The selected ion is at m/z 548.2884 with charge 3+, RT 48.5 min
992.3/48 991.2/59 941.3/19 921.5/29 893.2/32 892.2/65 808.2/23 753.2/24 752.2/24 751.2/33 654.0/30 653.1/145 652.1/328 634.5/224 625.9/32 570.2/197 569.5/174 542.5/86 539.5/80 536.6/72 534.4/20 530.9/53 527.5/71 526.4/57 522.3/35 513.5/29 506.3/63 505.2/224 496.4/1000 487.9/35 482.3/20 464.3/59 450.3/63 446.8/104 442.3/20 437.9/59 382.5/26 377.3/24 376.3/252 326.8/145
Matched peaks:
y2	505.2
y3	652.1
y3++	326.8
y4	751.2
b5++	382.5
b6	892.2
b6++	446.8
b7	991.2
b7++	496.4
b8++	570.2
b9++	634.5
y1 or y4++	376.3
parent-H2O+++	542.5
y2 M+1	506.3
y3 M+1	653.1
b6 M+1	893.2
Peptide: [+229.1629]-SDMNSQVFEK[+229.1629] (90%)
Modified residues: a TMT 6/10/11-plex tag on the N-terminus and a TMT 6/10/11-plex tag on K10 | Chemical formula: C65[13C]8H117N15[15N]2O23S | Bond coverage: 5 of 9 | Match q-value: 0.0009 | Taxon: Mus musculus | Measured neutral mass: 1641.843 Da | Stretches of unproven order: S1-S5

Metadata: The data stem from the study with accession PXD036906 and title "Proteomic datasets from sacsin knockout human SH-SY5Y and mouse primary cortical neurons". Material from Mus musculus was analysed. Digestion protease: trypsin. Tandem mass spectra were obtained by CID. The fragment scans are low resolution (about ±0.5 m/z).